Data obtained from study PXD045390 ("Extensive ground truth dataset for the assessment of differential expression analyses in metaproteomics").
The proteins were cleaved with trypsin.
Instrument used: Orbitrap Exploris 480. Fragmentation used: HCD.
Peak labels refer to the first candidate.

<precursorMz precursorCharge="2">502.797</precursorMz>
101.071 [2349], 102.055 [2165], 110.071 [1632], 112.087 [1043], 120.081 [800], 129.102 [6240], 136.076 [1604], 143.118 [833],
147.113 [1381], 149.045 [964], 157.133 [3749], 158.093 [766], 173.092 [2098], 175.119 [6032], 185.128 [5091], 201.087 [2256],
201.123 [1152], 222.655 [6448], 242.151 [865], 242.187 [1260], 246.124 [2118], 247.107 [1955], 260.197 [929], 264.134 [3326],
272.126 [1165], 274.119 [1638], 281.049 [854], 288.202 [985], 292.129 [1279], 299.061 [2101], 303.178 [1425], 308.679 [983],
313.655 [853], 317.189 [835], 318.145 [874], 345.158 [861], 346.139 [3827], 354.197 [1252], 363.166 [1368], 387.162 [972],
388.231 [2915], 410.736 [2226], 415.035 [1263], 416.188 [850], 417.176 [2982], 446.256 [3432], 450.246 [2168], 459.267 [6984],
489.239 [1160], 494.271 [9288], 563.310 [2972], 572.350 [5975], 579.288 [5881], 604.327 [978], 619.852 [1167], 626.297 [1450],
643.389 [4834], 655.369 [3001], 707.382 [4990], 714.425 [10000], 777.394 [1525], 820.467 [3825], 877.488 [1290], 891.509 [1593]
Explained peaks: 102.055 is imm(E), 112.087 is imm(R-NH3), 120.081 is imm(F), 157.133 is a2, 158.093 is y1-NH3, 175.119 is y1, 185.128 is b2, 303.178 is y3, 354.197 is y6²⁺, 410.736 is y7²⁺, 446.256 is y8²⁺, 450.246 is y4, 579.288 is y5, 707.382 is y6, 820.467 is y7, 891.509 is y8
Top hit: IALKEFGAR
Confidence: confident
Other possibilities: none close
Modified residues: none
Calculated mass: 1003.5815 Da
Bond coverage: 7 of 8
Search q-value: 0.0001
Precursor neutral mass: 1003.579 Da
Order not fixed by the main ion series: G7-A8